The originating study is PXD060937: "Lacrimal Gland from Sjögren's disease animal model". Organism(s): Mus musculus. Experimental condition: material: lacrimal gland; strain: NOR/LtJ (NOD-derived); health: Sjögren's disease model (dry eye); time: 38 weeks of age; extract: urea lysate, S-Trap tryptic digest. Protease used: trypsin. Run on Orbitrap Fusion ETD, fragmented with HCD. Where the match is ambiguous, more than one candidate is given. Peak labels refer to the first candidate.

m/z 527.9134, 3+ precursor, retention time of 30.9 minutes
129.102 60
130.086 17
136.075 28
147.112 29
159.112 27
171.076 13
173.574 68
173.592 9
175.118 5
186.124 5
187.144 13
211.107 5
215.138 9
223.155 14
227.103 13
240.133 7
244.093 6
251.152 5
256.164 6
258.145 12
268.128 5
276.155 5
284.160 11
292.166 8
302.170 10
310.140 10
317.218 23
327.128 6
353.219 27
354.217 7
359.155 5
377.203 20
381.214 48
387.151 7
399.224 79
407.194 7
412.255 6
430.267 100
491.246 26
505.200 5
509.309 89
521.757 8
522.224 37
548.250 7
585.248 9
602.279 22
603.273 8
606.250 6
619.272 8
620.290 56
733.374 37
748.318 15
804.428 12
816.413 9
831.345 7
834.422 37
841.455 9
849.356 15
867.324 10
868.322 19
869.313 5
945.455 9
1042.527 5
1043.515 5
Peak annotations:
| m/z | ion |
|---|---|
| 147.11 | y1 +K |
| 276.16 | y2 +E |
| 377.20 | y3 +T |
| 491.25 | y4 +N |
| 620.29 | y5 +E |
| 733.37 | y6 +L |
| 834.42 | y7 +T |
| 292.17 | b2 +YK |
| 407.19 | b3 +D |
| 522.22 | b4 +D |
| 619.27 | b5 +P |
| 310.14 | b5++ |
| 748.32 | b6 +E |
| 849.36 | b7 +T |
| 603.27 | b10++ +LEN |
| 129.10 | y1-H2O |
| 130.09 | y1-NH3 |
| 258.15 | y2-H2O |
| 602.28 | y5-H2O |
| 816.41 | y7-H2O |
| 945.46 | y8-H2O |
| 521.76 | y9-H2O++ |
| 831.35 | b7-H2O |
| 359.16 | internal-KDD |
| 136.08 | imm. Y |
Interpretation: YKDDPETLENTEK [99%]
Elemental formula: C67H104N16O28 | Calculated mass: 1580.7206 Da | Error: -1.4 ppm | Explained intensity: 41% | Backbone bonds with an ion: 11 of 12 | Taxon: Mus musculus | Measured neutral mass: 1580.718 Da | Order not shown by the fragments: Y1-K2